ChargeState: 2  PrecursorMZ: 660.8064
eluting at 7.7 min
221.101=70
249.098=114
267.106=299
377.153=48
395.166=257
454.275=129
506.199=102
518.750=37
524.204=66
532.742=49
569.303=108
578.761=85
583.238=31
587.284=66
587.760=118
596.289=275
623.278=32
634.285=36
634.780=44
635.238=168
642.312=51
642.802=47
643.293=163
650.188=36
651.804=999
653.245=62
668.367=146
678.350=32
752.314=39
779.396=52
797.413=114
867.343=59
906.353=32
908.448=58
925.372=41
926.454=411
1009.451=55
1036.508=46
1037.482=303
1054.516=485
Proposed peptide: EHQEEVDGLHK 0.99
Modified residues: none
Molecular formula: C55H85N17O21
Precursor mass error: -9.3 ppm
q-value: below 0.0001
Annotation:
mz,ion
454.28,y4
569.30,y5
668.37,y6
797.41,y7
926.45,y8
1054.52,y9
596.29,y10 2+
267.11,b2
395.17,b3
524.20,b4
653.25,b5
752.31,b6
867.34,b7
587.76,b10 2+
779.40,y7-H2O
908.45,y8-H2O
1036.51,y9-H2O
1037.48,y9-NH3
518.75,y9-H2O 2+
587.28,y10-H2O 2+
249.10,b2-H2O
377.15,b3-H2O
506.20,b4-H2O
635.24,b5-H2O
906.35,b8-H2O
578.76,b10-H2O 2+
651.80,prec-H2O 2+

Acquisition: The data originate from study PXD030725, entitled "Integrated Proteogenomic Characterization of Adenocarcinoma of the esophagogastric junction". Organism: Homo sapiens. Sample conditions: material: esophagogastric junction tissue. Enzyme used for proteolysis: trypsin. The instrument used was autoflex.